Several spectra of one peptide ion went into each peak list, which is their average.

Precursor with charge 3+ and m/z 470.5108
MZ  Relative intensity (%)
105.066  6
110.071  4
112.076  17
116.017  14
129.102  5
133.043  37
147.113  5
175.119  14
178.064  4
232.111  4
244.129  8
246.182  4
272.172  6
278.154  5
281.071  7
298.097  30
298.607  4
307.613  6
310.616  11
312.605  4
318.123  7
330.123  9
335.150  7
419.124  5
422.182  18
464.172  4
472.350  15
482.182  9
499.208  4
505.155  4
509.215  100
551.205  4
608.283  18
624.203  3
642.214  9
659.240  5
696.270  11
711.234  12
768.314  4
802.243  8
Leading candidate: C[Carbamidomethyl]HPSC[Carbamidomethyl]C[Carbamidomethyl]VSSC[Carbamidomethyl]R (almost certain, 99%)
Modified residues: carbamidomethylation on C1, carbamidomethylation on C5, carbamidomethylation on C6 and carbamidomethylation on C10 | Calculated monoisotopic mass: 1408.5104 Da | Share of listed intensity explained: 62% | Bonds covered: 8 of 10 | Source protein: Keratin-associated protein 4-3 (KRTAP4-3, Q9BYR4) | Location: 160-170
Peak labels: 509.215 -> y4, 133.043 -> a1, 298.097 -> b2, 422.182 -> y3, 608.283 -> y5, 175.119 -> y1, 642.214 -> b5, 482.182 -> b4, 802.243 -> b6, 318.123 -> y2-17, 335.150 -> y2, 110.071 -> Imm-H, 768.314 -> y6, 464.172 -> b4-18, 312.605 -> b5-18^2+, 505.155 -> int PSC[Carbamidomethyl]C[Carbamidomethyl], 624.203 -> b5-18

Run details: The sample was sourced from Homo sapiens. Acquired with HCD fragmentation.